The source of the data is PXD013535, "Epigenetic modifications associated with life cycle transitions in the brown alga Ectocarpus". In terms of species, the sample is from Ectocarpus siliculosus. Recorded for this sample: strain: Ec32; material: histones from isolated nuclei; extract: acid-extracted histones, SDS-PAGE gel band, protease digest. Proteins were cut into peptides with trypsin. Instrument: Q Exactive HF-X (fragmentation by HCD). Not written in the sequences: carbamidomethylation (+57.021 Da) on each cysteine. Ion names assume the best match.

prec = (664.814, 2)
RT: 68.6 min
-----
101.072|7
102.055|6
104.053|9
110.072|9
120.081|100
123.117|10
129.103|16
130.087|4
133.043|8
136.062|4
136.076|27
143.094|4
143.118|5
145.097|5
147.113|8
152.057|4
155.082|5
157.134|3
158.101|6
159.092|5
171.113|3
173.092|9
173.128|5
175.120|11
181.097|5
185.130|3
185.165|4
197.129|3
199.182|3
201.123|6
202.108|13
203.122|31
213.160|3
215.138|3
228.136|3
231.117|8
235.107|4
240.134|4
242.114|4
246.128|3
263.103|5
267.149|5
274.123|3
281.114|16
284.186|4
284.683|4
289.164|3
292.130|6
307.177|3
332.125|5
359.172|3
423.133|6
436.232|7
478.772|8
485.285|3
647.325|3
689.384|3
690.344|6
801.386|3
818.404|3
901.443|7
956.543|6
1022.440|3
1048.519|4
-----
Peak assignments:
F immonium: 120.081
a2: 203.122
y2: 281.114
M immonium: 104.053
b2: 231.117
b8: 901.443
Q immonium: 101.072
E immonium: 102.055
y2-H2O: 263.103
b9: 1048.519
b3: 359.172
Possible identities:
1) MVQKEGLDFFD: very weak, 35%
Observed mass: 1327.613 Da